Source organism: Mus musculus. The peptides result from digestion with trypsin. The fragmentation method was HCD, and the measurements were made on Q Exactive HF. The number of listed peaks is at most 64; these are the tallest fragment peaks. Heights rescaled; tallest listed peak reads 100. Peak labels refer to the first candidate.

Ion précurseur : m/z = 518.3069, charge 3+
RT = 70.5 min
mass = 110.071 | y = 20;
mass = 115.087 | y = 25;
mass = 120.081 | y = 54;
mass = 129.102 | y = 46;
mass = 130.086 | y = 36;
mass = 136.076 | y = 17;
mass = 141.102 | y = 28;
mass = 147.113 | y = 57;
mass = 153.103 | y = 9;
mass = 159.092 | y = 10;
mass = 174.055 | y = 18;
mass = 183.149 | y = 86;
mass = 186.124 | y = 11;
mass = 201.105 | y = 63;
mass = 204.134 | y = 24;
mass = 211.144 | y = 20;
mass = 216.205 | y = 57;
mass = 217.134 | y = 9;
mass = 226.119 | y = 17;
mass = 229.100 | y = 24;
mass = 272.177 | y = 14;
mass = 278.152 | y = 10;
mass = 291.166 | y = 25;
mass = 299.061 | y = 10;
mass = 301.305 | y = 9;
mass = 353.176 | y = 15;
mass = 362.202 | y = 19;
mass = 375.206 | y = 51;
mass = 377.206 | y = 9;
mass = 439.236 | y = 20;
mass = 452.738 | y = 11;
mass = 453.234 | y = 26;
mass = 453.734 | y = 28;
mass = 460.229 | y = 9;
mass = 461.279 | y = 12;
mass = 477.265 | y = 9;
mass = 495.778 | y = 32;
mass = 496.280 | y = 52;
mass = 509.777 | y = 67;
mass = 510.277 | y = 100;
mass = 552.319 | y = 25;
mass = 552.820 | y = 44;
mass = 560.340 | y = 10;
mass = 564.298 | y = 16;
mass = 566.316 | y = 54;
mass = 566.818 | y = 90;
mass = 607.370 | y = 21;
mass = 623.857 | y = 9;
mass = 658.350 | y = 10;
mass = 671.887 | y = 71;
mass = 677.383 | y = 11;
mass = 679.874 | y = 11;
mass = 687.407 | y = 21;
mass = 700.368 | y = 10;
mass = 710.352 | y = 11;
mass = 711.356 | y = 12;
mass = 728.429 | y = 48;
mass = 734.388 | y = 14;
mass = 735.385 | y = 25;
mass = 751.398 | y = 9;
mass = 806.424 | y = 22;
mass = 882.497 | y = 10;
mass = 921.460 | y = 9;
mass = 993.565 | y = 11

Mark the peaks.
- 147.113: y1
- 204.134: y2
- 291.166: y3
- 362.202: y4
- 461.279: y5
- 560.340: y6
- 607.370: y12++
- 671.887: y13++
- 728.429: y14++
- 211.144: b2
- 496.280: b5
- 993.565: b9
- 129.102: y1-H2O
- 130.086: y1-NH3
- 186.124: y2-H2O
- 183.149: a2

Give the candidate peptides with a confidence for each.
PIEGVREVIVVASGK
P(correct): 0.99
Competing matches: none close